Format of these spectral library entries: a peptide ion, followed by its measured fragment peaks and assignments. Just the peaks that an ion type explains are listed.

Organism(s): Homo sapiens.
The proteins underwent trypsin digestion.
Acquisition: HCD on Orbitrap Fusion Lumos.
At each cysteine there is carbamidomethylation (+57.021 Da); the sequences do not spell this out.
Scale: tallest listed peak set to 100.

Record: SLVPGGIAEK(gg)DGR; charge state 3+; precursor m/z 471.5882
155.081 9 PG internal
173.128 93 a2+
175.118 14 y1+
201.123 90 b2+
212.102 35 PGG internal
232.140 31 y2+
300.196 13 b3+
347.166 15 y3+
557.286 100 y10++
589.298 12 y4+
718.349 29 y5+
789.384 65 y6+
959.489 16 y8+
1016.512 60 y9+
Estimated confidence: firm, 99%

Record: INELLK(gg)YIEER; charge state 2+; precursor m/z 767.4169
136.076 14 immonium Y
175.119 35 y1+
228.134 35 b2+
244.093 16 NE internal
304.163 35 y2+
357.177 66 b3+
433.206 21 y3+
546.287 23 y4+
709.352 78 y5+
951.494 100 y6+
1064.575 87 y7+
1177.665 45 y8+
1306.697 40 y9+
1420.757 19 y10+
Estimated confidence: firm, 99%